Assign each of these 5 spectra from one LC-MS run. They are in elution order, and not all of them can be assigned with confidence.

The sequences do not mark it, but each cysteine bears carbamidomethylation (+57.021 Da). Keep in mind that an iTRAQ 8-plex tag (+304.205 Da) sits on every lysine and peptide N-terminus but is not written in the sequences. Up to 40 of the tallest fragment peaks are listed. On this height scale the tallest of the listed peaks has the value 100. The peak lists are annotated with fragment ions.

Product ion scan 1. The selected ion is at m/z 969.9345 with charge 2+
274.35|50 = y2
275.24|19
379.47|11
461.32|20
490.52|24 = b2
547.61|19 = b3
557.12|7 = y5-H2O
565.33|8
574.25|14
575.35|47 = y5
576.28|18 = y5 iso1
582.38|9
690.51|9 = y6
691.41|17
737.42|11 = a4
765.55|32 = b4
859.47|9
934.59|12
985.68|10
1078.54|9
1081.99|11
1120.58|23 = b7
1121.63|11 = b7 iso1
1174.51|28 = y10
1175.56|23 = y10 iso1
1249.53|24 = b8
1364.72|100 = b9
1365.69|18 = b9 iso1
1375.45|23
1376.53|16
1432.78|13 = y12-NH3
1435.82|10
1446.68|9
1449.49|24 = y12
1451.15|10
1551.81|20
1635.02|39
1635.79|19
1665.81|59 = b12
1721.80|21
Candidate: GQGW[+31.9898]PEEEDGEDVR
Confidence in the match: highly likely

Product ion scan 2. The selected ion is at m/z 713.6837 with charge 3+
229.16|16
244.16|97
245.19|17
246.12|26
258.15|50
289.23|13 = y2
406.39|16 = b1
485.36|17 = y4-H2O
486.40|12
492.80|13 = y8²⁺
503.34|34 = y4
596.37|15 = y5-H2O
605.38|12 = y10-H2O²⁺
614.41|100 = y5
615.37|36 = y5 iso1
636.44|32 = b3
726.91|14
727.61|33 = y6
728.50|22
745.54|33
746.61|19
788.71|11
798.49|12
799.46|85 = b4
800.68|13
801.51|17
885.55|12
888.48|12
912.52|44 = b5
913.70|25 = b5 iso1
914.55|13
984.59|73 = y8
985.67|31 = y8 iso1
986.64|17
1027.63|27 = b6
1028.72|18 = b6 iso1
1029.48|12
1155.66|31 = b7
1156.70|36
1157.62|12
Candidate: TDDYLDQPCLE[-18.0106]TINR
Confidence in the match: about even
Runners-up: TDDYLDQPCLET[-18.0106]INR, less likely
Positional isomers that this scan does not fully resolve.

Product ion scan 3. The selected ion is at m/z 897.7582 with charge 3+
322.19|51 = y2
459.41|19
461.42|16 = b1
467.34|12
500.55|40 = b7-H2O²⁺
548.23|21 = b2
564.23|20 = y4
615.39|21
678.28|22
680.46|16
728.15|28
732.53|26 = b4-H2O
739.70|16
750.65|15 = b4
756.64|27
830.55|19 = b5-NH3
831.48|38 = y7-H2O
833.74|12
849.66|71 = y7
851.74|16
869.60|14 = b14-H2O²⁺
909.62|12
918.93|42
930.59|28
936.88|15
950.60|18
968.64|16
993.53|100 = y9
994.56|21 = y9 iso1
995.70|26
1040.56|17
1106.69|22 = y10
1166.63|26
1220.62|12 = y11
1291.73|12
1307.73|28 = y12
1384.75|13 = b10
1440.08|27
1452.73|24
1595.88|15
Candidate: RSSDPLGDT[+79.9663]ASNLGSAVDELM[+15.9949]R
Confidence in the match: less likely
Runners-up: RS[+79.9663]SDPLGDTASNLGSAVDELM[+15.9949]R, less likely; RSS[+79.9663]DPLGDTASNLGSAVDELM[+15.9949]R, less likely; RSSDPLGDTAS[+79.9663]NLGSAVDELM[+15.9949]R, less likely
Positional isomers that this scan does not fully resolve.

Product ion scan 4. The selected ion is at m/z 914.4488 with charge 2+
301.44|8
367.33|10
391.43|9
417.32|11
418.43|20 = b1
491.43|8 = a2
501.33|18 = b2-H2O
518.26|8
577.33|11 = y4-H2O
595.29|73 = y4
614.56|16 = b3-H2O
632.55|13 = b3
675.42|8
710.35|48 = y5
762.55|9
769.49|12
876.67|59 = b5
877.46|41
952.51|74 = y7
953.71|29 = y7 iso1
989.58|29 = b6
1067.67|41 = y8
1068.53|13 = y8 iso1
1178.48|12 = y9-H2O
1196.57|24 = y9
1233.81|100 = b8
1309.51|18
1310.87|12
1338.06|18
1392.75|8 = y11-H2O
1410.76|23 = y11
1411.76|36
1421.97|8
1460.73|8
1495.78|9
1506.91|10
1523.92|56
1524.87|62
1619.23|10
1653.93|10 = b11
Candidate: LTLEDLEDSW[+31.9898]DR
Confidence in the match: highly likely

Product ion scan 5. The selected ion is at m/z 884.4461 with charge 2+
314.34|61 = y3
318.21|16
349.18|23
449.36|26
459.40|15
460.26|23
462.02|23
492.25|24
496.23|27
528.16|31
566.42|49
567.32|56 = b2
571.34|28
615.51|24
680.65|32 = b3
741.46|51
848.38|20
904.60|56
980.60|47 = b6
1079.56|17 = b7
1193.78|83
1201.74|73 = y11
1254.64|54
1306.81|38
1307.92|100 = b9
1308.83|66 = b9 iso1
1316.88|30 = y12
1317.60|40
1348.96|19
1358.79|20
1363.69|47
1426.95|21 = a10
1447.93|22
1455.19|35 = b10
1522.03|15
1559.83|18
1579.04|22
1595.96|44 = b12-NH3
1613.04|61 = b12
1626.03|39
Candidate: FDLGQDVIDFTGH
Confidence in the match: almost certain

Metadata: The sample was prepared from Rattus rattus. Sample conditions: material: INS-1E insulinoma cells; strain: INS-1E. The proteins underwent trypsin digestion. Setup: LTQ Orbitrap Velos, CID. The fragment scans are low resolution (about ±0.5 m/z).